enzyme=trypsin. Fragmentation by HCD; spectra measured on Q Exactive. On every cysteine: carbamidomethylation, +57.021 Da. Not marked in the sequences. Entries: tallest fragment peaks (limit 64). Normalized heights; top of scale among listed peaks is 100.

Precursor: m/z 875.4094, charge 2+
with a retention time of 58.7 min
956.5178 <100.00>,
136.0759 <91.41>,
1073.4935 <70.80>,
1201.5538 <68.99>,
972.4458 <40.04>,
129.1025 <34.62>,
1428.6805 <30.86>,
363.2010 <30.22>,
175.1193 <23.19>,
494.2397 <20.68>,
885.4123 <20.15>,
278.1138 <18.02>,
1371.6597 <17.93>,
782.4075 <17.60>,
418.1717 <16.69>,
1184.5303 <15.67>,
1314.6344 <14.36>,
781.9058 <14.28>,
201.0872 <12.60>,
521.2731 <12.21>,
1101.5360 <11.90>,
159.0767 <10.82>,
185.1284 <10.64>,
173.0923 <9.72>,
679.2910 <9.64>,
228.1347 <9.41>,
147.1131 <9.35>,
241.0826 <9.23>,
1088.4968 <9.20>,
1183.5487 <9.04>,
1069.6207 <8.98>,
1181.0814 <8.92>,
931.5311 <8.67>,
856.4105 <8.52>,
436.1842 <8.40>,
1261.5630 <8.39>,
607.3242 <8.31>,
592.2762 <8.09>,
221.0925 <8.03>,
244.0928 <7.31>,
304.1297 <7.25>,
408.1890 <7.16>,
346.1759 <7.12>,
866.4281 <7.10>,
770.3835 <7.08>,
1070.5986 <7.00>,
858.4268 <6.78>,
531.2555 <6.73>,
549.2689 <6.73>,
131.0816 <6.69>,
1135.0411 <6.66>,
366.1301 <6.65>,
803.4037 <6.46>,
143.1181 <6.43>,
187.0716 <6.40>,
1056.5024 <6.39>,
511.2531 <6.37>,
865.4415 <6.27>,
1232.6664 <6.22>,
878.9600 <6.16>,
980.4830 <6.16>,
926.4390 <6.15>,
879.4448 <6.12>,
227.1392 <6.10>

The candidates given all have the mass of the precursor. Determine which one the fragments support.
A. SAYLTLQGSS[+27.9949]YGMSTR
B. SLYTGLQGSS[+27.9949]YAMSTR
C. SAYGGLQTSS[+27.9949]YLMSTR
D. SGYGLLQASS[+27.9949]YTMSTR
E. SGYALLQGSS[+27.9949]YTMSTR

Option C.

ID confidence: very likely
Identified fragments:
131.0816 → a2
136.0759 → imm Y
159.0767 → b2
175.1193 → y1
221.0925 → int. YG
228.1347 → int. GGL
278.1138 → int. YGG
304.1297 → b3-H2O
346.1759 → y3-NH3
363.2010 → y3
366.1301 → int. SS[+27.9949]Y
408.1890 → a5
418.1717 → b5-H2O
436.1842 → b5
494.2397 → y4
521.2731 → a6
531.2555 → b6-H2O
549.2689 → b6
592.2762 → y10-H2O^2
607.3242 → y5
770.3835 → y6
885.4123 → y7
972.4458 → y8
1073.4935 → y9
1183.5487 → y10-H2O
1184.5303 → y10-NH3
1201.5538 → y10
1314.6344 → y11
1371.6597 → y12
1428.6805 → y13